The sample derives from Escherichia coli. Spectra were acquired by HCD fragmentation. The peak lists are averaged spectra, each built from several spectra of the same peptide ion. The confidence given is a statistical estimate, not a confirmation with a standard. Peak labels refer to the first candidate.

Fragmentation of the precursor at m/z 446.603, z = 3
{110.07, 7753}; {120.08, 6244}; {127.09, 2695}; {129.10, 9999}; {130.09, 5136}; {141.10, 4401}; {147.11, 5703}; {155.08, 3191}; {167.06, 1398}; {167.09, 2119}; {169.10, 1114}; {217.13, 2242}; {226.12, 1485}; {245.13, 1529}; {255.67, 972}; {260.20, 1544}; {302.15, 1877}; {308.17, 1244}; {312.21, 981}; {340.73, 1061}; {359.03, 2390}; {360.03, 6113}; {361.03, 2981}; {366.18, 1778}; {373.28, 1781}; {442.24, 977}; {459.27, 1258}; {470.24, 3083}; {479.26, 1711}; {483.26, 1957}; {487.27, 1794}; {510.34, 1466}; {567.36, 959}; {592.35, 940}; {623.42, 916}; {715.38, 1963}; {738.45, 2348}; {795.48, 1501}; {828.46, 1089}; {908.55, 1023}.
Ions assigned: 110.07 immonium H; 120.08 immonium F; 127.09 internal GP-CO; 129.10 y1-H2O; 130.09 y1-NH3; 147.11 y1; 155.08 internal GP; 217.13 internal PF-CO; 226.12 b2-NH3; 245.13 internal PF; 255.67 y4 2+; 260.20 y2; 302.15 internal GPF; 312.21 y5 2+; 366.18 internal DLH; 373.28 y3; 459.27 a4; 470.24 b4-NH3; 479.26 internal IDLH; 483.26 b8 2+; 487.27 b4; 510.34 y4; 623.42 y5; 715.38 b6; 738.45 y6; 828.46 b7
Proposed peptide: [Carbamidomethyl]-KGPFIDLHLLK, probability 95%
PTMs: carbamidomethylation on the N-terminus
Molecular formula: C64H104N16O15
Monoisotopic mass: 1336.7867 Da
Explained intensity: 72%
Source protein: Small ribosomal subunit protein uS19 (rpsS, P0A7U3)
Organism: Escherichia coli
Residues whose order the peaks leave open: K1-F4